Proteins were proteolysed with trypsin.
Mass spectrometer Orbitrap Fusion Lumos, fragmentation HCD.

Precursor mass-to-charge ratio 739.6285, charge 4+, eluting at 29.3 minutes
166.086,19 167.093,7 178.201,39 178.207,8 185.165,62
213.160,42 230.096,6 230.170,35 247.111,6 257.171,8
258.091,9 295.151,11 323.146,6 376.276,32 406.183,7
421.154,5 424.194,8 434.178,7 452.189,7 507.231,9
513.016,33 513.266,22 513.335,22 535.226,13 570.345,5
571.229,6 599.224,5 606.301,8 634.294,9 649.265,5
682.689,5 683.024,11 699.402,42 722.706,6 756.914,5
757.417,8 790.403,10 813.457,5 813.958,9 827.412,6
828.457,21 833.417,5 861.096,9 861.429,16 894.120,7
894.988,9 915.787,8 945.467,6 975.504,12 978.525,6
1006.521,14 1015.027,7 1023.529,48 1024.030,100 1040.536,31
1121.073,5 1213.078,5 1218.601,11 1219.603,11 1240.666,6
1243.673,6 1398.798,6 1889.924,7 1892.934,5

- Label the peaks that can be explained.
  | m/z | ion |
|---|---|
| 376.276 | y1 |
| 513.335 | y2 |
| 257.171 | y2++ |
| 828.457 | y4 |
| 1040.536 | y6 |
| 756.914 | y8++ |
| 813.457 | y9++ |
| 894.988 | y10++ |
| 1023.529 | y12++ |
| 682.689 | y12+++ |
| 213.160 | b2 |
| 1213.078 | b19-H2O++ |
| 185.165 | a2 |
| 323.146 | int(GAGH) |
| 421.154 | int(PC[Carbamidomethyl]Y) |
| 570.345 | int(DK[TMT6plex]P) |
| 649.265 | int(PC[Carbamidomethyl]YLD) |
| 1006.521 | int(PC[Carbamidomethyl]YLDK[TMT6plex]) |
| 230.170 | intact tag |
| 683.024 | y12+++ iso1 |
| 757.417 | y8++ iso1 |
| 813.958 | y9++ iso1 |
| 1024.030 | y12++ iso1 |

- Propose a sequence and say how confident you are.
  VLVM[Oxidation]EGAGHPC[Carbamidomethyl]YLDK[TMT6plex]PDEWHK[TMT6plex] 95%